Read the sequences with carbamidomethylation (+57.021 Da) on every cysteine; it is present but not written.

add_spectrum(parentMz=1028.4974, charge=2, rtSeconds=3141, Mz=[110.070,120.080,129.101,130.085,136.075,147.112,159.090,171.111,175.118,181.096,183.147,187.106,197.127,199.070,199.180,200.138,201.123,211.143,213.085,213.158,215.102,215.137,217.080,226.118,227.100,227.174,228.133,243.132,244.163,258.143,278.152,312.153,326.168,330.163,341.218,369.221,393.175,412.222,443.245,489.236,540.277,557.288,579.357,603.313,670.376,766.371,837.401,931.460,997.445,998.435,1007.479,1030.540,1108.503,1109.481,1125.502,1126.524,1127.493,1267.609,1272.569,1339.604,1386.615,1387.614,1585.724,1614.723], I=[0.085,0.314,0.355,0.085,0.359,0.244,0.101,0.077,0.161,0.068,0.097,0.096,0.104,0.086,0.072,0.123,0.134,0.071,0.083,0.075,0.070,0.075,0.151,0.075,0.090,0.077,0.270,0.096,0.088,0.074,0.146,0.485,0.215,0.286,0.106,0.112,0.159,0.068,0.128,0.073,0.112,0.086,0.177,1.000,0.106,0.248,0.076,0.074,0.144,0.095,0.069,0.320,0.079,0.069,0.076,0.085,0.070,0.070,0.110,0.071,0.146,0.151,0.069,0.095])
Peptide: DTILNINFQCAYPLDMK
Probability: 0.99
Molecular formula: C91H142N22O28S2; Precursor mass error: -0.1 ppm; Explained intensity: 67%; Bond coverage: 14 of 16; Precursor neutral mass: 2054.980 Da
Peak identities:
m/z 120.080: F immonium
m/z 129.101: y1-H2O
m/z 130.085: y1-NH3
m/z 136.075: Y immonium
m/z 147.112: y1
m/z 183.147: int. PL-CO
m/z 197.127: int. TI-H2O
m/z 199.070: b2-H2O
m/z 199.180: int. IL-CO
m/z 200.138: int. LN-CO
m/z 211.143: int. PL
m/z 215.137: int. TI
m/z 217.080: b2
m/z 227.174: int. IL
m/z 228.133: int. LN
m/z 278.152: y2
m/z 312.153: b3-H2O
m/z 326.168: int. PLD
m/z 330.163: b3
m/z 341.218: int. ILN
m/z 393.175: y3
m/z 443.245: b4
m/z 489.236: y4-NH3
m/z 557.288: b5
m/z 603.313: y5
m/z 670.376: b6
m/z 766.371: y6
m/z 837.401: y7
m/z 997.445: y8
m/z 1125.502: y9
m/z 1272.569: y10
m/z 1386.615: y11
m/z 1387.614: y11 isotope

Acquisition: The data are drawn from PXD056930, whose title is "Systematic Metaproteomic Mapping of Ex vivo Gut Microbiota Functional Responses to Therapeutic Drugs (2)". Conditions of this sample: organism: human gut metagenome; material: feces (ex vivo cultured gut microbiota). The protease here was trypsin. Fragmentation by HCD; spectra measured on Orbitrap Exploris 480.